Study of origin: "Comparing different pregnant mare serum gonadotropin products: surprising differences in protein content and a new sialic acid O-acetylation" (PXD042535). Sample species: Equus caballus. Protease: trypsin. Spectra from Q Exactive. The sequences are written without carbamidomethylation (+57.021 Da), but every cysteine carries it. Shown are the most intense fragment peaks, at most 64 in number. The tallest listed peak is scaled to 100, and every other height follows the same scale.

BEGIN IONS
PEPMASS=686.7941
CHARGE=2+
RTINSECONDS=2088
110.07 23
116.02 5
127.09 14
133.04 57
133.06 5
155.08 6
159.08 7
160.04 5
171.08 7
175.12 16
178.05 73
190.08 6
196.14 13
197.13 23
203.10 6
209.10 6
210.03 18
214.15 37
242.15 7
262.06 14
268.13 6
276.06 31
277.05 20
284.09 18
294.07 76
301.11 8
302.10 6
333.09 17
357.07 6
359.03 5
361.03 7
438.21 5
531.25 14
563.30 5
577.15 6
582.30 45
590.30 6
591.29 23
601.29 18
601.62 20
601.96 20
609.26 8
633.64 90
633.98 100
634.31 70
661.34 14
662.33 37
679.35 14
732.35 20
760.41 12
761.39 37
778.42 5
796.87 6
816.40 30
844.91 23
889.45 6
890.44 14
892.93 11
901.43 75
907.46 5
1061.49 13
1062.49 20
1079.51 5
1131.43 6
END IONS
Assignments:
294.07 y2
133.04 imm. C(cam)
761.39 b7-NH3
662.33 b6-NH3
214.15 a2
276.06 y2-H2O
110.07 imm. H
591.29 b5-NH3
1062.49 b10-NH3
284.09 internal EGD-H2O
333.09 internal GDC
661.34 b6-H2O
679.35 b6
890.44 b8-NH3
531.25 b10-H2O 2+
1061.49 b10-H2O
760.41 b7-H2O
242.15 b2
590.30 b5-H2O
577.15 y5-H2O
1131.43 y10
302.10 internal EGD
889.45 b8-H2O
778.42 b7
438.21 internal TQHA
907.46 b8
1079.51 b10
Ranking:
* QLTQHAVEGDCD	0.90
Modified residues: only the fixed ones | Calculated monoisotopic mass: 1371.5725 Da | Explained intensity: 39% | Protein match: Alpha-2-HS-glycoprotein (AHSG, A0A5F5Q0V8) | Position in protein: 103-114 | Organism: Equus caballus | Measured neutral mass: 1371.574 Da | Order not fixed by the main ion series: Q1-L2, T3-A6, G9-D10, C11-D12